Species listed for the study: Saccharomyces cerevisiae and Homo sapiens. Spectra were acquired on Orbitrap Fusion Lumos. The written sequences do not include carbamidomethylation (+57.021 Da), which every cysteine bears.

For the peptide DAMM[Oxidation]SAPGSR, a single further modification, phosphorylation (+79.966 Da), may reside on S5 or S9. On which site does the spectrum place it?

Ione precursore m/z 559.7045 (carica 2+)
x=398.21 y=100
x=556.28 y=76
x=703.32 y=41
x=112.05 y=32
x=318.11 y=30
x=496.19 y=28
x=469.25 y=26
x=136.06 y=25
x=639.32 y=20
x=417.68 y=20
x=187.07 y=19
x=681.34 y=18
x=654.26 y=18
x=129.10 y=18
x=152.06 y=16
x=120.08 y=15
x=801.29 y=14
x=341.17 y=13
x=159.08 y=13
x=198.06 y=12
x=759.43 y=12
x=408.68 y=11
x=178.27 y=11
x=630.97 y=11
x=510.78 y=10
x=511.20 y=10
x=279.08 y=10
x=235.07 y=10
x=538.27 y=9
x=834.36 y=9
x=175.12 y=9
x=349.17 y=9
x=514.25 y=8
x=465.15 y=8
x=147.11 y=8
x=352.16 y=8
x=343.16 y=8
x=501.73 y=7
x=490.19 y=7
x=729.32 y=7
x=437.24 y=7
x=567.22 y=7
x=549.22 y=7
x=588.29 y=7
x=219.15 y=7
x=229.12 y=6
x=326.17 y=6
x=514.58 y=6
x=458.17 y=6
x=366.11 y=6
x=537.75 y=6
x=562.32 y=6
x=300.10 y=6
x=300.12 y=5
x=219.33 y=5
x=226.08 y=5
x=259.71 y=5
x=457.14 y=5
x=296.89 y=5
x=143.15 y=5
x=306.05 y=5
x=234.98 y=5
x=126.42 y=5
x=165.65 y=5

Evidence: y(4) at 496.19 and y(5) at 567.22. Fits S9. Does not fit S5. The peptide is DAMM[Oxidation]SAPGS[Phospho]R; the site is S9.

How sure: firm
Identified fragments:
159.08  a(2)
175.12  y(1)
187.07  b(2)
235.07  int(M[Oxidation]S)
279.08  int(MM[Oxidation])
300.10  b(3)-18
318.11  b(3)
352.16  y(7)-98^2
366.11  int(MM[Oxidation]S)
398.21  y(4)-98
417.68  y(8)-98^2
465.15  b(4)
469.25  y(5)-98
496.19  y(4)
549.22  y(5)-18
556.28  y(6)-98
567.22  y(5)
654.26  y(6)
703.32  y(7)-98
801.29  y(7)
834.36  y(8)-98